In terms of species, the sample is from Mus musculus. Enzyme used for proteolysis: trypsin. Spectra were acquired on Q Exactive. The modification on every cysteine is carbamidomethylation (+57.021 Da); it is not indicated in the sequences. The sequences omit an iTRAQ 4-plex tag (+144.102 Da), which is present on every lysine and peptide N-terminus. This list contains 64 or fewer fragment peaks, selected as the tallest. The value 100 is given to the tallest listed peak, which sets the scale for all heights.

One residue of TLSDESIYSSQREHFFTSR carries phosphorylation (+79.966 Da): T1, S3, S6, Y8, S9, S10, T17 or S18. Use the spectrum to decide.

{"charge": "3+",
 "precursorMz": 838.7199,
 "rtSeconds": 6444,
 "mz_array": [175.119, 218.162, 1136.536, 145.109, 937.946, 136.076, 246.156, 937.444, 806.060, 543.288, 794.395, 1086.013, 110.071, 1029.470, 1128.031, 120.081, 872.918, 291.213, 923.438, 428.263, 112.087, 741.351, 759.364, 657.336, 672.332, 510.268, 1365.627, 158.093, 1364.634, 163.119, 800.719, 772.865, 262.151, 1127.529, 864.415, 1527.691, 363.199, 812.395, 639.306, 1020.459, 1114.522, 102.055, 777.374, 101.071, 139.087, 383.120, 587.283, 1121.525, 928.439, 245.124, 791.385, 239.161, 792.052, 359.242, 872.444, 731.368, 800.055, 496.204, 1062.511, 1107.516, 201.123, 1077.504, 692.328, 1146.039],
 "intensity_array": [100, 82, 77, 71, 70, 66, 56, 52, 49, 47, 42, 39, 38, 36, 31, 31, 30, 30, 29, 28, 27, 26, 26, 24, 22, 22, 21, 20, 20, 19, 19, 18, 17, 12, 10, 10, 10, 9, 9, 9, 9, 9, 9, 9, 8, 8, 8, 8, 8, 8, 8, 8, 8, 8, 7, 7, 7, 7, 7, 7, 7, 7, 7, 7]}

S3, not T1, is consistent with b_1 at 246.156 and b_2 at 359.242. The assignment to S3 agrees with y_14++ at 872.918 and y_15++ at 937.444, while the assignment to S6 does not. Ion evidence (y_12++ at 772.865, y_14++ at 872.918 and y_15++ at 937.444) fits S3, not Y8. Site assignment: S3 (TLS(+79.97)DESIYSSQREHFFTSR).

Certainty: very strong
Explained peaks: 101.071 imm. Q, 102.055 imm. E, 110.071 imm. H, 112.087 imm. R-NH3, 120.081 imm. F, 136.076 imm. Y, 145.109 cleaved tag, 158.093 y_1-NH3, 175.119 y_1, 201.123 int(SI), 218.162 a_1, 245.124 y_2-NH3, 246.156 b_1, 262.151 y_2, 359.242 b_2, 363.199 y_3, 428.263 b_3-H3PO4, 510.268 y_4, 543.288 b_4-H3PO4, 639.306 y_10-NH3++, 657.336 y_5, 672.332 b_5-H3PO4, 759.364 b_6-H3PO4, 772.865 y_12++, 777.374 y_6-NH3, 794.395 y_6, 806.060 prec-H3PO4+++, 864.415 y_14-NH3++, 872.444 b_7-H3PO4, 872.918 y_14++, 923.438 y_7, 928.439 y_15-H2O++, 937.444 y_15++, 937.946 y_15++ iso1, 1029.470 y_17-H3PO4++, 1062.511 y_8-NH3, 1086.013 y_18-H3PO4++, 1121.525 b_18-H3PO4++, 1364.634 y_11-NH3, 1365.627 y_11-NH3 iso1, 1527.691 y_12-NH3